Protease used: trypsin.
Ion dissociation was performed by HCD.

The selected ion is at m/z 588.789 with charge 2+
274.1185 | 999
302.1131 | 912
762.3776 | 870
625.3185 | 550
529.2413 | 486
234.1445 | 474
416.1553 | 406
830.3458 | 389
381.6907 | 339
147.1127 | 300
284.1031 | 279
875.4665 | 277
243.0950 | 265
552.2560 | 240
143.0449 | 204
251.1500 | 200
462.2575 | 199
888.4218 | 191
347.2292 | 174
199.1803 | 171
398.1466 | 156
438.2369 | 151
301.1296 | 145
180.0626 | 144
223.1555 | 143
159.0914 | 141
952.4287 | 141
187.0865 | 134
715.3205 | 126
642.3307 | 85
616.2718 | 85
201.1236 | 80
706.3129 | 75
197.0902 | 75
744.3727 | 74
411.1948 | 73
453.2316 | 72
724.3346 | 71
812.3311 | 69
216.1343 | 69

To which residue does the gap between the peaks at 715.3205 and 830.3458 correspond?
The distance between the peaks is 115.0253, which fits the residue mass of aspartate (D), 115.0269.

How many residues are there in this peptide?
Residue count: 9.

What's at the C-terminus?
Lysine, written K.

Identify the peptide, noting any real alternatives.
DWIHYDISK, 99%

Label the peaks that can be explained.
147.1127: y1
159.0914: imm. W
201.1236: int IS
216.1343: y2-18
223.1555: int IH-28
234.1445: y2
251.1500: int IH
274.1185: a2
284.1031: b2-18
301.1296: int HY
302.1131: b2
347.2292: y3
381.6907: y6^2
416.1553: int HYD
438.2369: y7^2
462.2575: y4
529.2413: int IHYD
552.2560: b4
625.3185: y5
715.3205: b5
744.3727: y6-18
762.3776: y6
812.3311: b6-18
830.3458: b6
875.4665: y7

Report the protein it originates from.
Acetyl-CoA carboxylase biotin carboxyl carrier protein subunit (B9G79_00420, A0A1Z3N3T4, Bdellovibrio bacteriovorus), residues 33 to 41.

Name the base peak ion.
The identity of the m/z 274.1185 peak is a2: the first 2 residues (DW), charge 1+, minus CO.